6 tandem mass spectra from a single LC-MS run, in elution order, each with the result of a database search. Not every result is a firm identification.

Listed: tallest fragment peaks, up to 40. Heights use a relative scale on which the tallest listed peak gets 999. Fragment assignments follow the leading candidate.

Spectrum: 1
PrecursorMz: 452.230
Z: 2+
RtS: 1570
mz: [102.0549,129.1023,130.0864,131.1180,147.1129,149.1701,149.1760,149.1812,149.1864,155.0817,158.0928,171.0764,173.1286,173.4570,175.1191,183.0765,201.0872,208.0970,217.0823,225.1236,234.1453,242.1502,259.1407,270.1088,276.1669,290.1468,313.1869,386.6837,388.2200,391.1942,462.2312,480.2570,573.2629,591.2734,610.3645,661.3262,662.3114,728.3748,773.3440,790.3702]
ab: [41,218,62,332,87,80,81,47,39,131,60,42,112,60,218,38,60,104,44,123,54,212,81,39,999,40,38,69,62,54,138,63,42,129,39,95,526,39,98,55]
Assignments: {"175.1191": "y1 +R", "276.1669": "y2 +T", "391.1942": "y3 +N[Deamidated]", "462.2312": "y4 +A", "591.2734": "y5 +E", "662.3114": "y6 +A", "790.3702": "y7 +Q", "242.1502": "b2 +LQ", "313.1869": "b3 +A", "158.0928": "y1-NH3", "259.1407": "y2-NH3", "573.2629": "y5-H2O", "773.3440": "y7-NH3", "386.6837": "y7-H2O++", "225.1236": "b2-NH3", "183.0765": "internal-AE-H2O", "201.0872": "internal-AE", "217.0823": "internal-N[Deamidated]T", "102.0549": "immonium E"}
Proposed sequence: LQAEAN[Deamidated]TR
Match probability: 0.99
Lower-ranked matches: none in contention
Mods: deamidation on N6; Bonds covered: 7 of 7; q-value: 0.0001; Source protein: Adhesion protein FadA (fadA2, D5RDZ5)

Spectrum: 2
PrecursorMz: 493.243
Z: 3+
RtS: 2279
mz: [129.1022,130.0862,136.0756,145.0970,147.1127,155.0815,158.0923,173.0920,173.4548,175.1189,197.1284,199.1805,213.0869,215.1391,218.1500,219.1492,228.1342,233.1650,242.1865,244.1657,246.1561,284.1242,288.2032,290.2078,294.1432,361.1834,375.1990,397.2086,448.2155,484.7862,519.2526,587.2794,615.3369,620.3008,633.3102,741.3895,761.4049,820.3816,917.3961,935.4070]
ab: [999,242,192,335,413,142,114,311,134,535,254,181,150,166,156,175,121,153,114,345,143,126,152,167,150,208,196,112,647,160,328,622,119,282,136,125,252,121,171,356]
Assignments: {"175.1189": "y1 +R", "361.1834": "y3 +GE", "448.2155": "y4 +S", "519.2526": "y5 +A", "620.3008": "y6 +T", "820.3816": "y8 +AE", "935.4070": "y9 +N[Deamidated]", "173.0920": "b2 +AT", "158.0923": "y1-NH3", "917.3961": "y9-H2O", "155.0815": "b2-H2O", "284.1242": "b3-H2O", "397.2086": "b4-H2O", "145.0970": "a2"}
Proposed sequence: ATELKN[Deamidated]AETASGER
Match probability: 0.98
Lower-ranked matches: none in contention
Mods: deamidation on N6; Bonds covered: 8 of 13; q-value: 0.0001; Source protein: C-type lysozyme inhibitor domain-containing protein (HMPREF0397_2051, D5RFR6)

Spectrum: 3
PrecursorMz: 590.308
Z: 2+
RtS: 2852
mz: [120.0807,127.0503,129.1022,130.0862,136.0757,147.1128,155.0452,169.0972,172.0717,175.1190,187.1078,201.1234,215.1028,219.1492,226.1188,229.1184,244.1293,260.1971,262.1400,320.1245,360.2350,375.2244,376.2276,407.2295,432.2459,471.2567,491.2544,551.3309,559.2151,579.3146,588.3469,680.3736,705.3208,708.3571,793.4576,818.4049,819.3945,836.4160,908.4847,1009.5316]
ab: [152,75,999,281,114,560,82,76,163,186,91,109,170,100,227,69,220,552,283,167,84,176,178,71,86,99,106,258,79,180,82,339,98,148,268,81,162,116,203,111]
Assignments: {"147.1128": "y1 +K", "260.1971": "y2 +I", "375.2244": "y3 +D", "432.2459": "y4 +G", "579.3146": "y5 +F", "708.3571": "y6 +E", "836.4160": "y7 +Q", "215.1028": "b2 +VD", "471.2567": "b4 +KQ", "129.1022": "y1-H2O", "130.0862": "y1-NH3", "818.4049": "y7-H2O", "819.3945": "y7-NH3", "187.1078": "a2", "320.1245": "internal-FGD", "120.0807": "immonium F"}
Proposed sequence: VDKQEFGDIK with an M+1 precursor
Match probability: 0.99
Lower-ranked matches: none in contention
Mods: none; Bonds covered: 8 of 9; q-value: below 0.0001; Source protein: Anaerobic ribonucleoside-triphosphate reductase (nrdD, D5RA83)

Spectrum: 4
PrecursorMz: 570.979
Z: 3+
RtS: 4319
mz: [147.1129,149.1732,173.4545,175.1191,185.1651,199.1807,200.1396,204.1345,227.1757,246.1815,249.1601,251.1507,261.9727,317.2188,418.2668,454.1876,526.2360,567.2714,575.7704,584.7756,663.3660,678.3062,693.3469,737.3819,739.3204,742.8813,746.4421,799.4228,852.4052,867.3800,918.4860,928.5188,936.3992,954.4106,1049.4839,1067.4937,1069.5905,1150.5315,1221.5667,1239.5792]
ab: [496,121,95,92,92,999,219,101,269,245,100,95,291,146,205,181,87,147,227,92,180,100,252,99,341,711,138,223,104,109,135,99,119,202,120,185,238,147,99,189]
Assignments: {"147.1129": "y1 +K", "204.1345": "y2 +G", "678.3062": "y7", "1049.4839": "y12", "1150.5315": "y13 +T", "575.7704": "y13++"}
Proposed sequence: GKLFITSGLGGMSGAQGK with an M+2 precursor
Match probability: 0.30
Lower-ranked matches: none in contention

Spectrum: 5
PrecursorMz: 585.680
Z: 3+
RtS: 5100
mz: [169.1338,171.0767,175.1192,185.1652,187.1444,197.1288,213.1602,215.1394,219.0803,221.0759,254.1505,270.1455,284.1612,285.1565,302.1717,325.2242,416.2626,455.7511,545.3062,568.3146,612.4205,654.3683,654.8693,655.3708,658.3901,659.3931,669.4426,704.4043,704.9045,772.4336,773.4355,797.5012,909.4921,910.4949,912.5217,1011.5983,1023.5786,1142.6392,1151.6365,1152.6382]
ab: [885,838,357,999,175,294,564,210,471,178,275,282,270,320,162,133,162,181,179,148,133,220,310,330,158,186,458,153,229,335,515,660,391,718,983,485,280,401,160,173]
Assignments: {"175.1192": "y1 +R", "612.4205": "y5", "669.4426": "y6 +G", "797.5012": "y7 +Q", "912.5217": "y8 +N[Deamidated]", "1011.5983": "y9 +V", "1142.6392": "y10 +M", "213.1602": "b2 +LV", "185.1652": "a2", "254.1505": "internal-GPV", "284.1612": "internal-STI-H2O", "302.1717": "internal-STI"}
Proposed sequence: LVVSTIMVN[Deamidated]QGPVLKR
Match probability: 0.99
Lower-ranked matches: none in contention
Mods: deamidation on N9; Bonds covered: 8 of 15; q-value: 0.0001; Source protein: Large ribosomal subunit protein uL22 (rplV, Q8RIG0)

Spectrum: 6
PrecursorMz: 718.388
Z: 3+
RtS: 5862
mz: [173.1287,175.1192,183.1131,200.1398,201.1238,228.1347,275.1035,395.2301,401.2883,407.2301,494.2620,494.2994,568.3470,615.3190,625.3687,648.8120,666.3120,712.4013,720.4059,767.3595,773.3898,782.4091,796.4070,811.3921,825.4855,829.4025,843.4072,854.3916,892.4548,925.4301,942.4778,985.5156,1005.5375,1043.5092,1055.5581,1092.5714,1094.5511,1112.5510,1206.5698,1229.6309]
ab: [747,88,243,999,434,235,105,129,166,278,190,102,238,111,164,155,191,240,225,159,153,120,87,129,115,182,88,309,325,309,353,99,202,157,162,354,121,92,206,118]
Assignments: {"568.3470": "y6", "625.3687": "y7 +G", "712.4013": "y8 +S", "825.4855": "y9 +L", "985.5156": "y10 +C[Carbamidomethyl]", "843.4072": "b8", "942.4778": "b9 +V", "1055.5581": "b10 +I"}
Proposed sequence: KLNPSMN[Deamidated]GVILC[Carbamidomethyl]LSGPPGIGK
Match probability: 0.75
Lower-ranked matches: KLN[Deamidated]PSMNGVILC[Carbamidomethyl]LSGPPGIGK [0.15]
Source protein: Lon protease (lon, Q8RHK0)

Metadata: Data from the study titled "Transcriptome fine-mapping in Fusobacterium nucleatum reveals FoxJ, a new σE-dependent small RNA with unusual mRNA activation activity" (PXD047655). Source species: Fusobacterium nucleatum subsp. nucleatum ATCC 23726. Gel band excision with in-gel trypsin digestion, or reduction/alkylation, acetone precipitation, Lys-C/trypsin digestion of total protein; nanoLC-MS/MS on Orbitrap Fusion ETD with EASY-nLC 1000; MaxQuant label-free quantification. Conditions of this sample: strain: ATCC 23726; material: cells; genome: NZ_CP028109.1. The protease here was trypsin. Measured on Orbitrap Fusion (HCD).